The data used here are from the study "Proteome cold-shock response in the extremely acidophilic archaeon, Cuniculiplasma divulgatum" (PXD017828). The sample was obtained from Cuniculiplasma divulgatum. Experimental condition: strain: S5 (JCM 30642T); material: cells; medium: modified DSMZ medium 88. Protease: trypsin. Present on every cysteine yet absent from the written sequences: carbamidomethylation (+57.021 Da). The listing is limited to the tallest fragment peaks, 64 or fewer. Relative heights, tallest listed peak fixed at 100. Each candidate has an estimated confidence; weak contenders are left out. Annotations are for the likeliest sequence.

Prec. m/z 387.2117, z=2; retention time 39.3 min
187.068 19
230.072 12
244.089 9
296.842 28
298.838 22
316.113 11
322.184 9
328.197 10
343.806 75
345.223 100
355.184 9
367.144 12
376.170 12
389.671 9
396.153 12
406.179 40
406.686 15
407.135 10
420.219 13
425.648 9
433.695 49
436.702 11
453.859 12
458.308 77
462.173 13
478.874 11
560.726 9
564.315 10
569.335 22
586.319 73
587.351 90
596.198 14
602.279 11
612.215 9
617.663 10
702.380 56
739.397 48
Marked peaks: y3 +GIR at 345.223 | y4 +L at 458.308 | y5 +E at 587.351 | y6 +D at 702.380 | b2 +AD at 187.068 | b3 +E at 316.113 | y3-NH3 at 328.197 | y5-H2O at 569.335
Rank 1: ADELGIR [confident]
Molecular formula: C32H56N10O12; Monoisotopic mass: 772.4079 Da; Intensity explained: 40%; Backbone bonds with an ion: 4 of 6; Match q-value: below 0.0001; Source protein: Large ribosomal subunit protein eL32 (rpl32e, A0A1N5W095); Protein positions: 123-129; Neutral mass: 772.409 Da